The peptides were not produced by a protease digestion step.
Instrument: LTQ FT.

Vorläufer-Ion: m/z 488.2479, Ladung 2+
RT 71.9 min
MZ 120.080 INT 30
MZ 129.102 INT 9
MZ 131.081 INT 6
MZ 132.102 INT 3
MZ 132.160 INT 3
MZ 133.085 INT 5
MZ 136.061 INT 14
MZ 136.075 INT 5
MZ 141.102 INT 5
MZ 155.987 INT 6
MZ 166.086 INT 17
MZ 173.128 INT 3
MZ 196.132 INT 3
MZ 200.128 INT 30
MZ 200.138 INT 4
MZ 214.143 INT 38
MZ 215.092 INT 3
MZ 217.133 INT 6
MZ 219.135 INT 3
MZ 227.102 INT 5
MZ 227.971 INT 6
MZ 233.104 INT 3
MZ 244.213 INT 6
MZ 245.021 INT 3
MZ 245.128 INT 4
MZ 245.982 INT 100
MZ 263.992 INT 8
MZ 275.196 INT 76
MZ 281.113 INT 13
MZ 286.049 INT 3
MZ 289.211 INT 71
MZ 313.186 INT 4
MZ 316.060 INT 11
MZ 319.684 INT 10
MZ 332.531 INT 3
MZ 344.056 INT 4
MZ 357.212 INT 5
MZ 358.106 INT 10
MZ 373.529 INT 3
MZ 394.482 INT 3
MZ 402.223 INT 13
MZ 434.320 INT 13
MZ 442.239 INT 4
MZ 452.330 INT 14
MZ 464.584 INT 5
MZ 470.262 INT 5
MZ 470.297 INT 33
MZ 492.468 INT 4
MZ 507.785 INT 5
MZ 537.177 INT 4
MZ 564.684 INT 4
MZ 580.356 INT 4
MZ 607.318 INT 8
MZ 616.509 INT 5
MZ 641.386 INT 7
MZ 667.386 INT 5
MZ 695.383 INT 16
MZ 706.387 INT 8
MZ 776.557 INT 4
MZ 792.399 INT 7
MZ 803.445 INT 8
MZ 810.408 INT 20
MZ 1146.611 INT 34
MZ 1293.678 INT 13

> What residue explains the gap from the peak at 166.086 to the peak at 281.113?
For a gap of 115.027, the match is aspartate (D), with residue mass 115.027.

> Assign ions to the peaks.
166.086 → y1+
281.113 → y2+
607.318 → y5+
706.387 → y6+
803.445 → y7+
402.223 → y7++
695.383 → b7+
810.408 → b8+
792.399 → b8-H2O+
667.386 → a7+
120.080 → Imm-F

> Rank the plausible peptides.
{"DGPVRGIDF": "99%"}

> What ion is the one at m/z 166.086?
The signal at m/z 166.086 corresponds to y1+, namely the last residue (F), charge 1+.

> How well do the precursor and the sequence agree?
theoretical_mz=488.2483; error=-0.9 ppm.